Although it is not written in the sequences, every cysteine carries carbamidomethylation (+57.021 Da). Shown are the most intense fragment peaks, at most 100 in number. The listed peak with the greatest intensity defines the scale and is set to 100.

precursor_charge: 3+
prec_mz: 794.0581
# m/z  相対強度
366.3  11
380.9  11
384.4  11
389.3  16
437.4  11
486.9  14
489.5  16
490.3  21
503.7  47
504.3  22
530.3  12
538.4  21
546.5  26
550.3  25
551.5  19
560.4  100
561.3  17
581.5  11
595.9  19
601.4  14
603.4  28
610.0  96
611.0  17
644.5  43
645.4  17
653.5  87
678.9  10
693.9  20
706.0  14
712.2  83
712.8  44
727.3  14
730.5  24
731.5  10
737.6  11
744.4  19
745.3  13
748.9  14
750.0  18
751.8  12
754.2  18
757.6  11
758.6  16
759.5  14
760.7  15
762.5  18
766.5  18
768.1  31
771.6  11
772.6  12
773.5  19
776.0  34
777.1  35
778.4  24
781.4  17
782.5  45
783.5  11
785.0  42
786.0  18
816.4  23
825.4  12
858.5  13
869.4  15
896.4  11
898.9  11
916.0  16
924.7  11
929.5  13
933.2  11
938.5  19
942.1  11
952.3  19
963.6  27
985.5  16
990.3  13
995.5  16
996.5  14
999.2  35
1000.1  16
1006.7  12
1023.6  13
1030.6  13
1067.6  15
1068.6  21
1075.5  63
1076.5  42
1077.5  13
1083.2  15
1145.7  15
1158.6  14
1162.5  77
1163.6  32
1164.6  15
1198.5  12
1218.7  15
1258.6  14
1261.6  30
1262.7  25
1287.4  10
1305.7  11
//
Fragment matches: 550.3 y4, 778.4 y6, 1075.5 y9, 1162.5 y10, 1261.6 y11, 942.1 y16^2, 999.2 y17^2, 1067.6 y18^2, 712.2 y18^3, 869.4 b7, 503.7 b8^2, 560.4 b9^2, 1218.7 b10, 610.0 b10^2, 1305.7 b11, 653.5 b11^2, 766.5 b13^2, 858.5 b15^2, 916.0 b16^2, 644.5 b11-H2O^2, 1076.5 y9 M+1, 1163.6 y10 M+1, 1262.7 y11 M+1
Leading candidate: FVHNENQHLVSPEALDFLDR
Estimated confidence: very strong, 99%
Modified residues: none; Molecular formula: C106H158N30O33; Monoisotopic mass: 2379.1608 Da; Explained intensity: 41%; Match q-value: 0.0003

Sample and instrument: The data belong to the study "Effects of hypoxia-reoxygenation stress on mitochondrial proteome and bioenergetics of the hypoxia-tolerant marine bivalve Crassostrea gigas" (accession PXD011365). Taxonomy: Magallana gigas. Experimental condition: material: gill mitochondria; extract: phosphoprotein-enriched mitochondrial proteins. The proteins underwent trypsin digestion. Expect fragment mass errors of up to 0.5 m/z.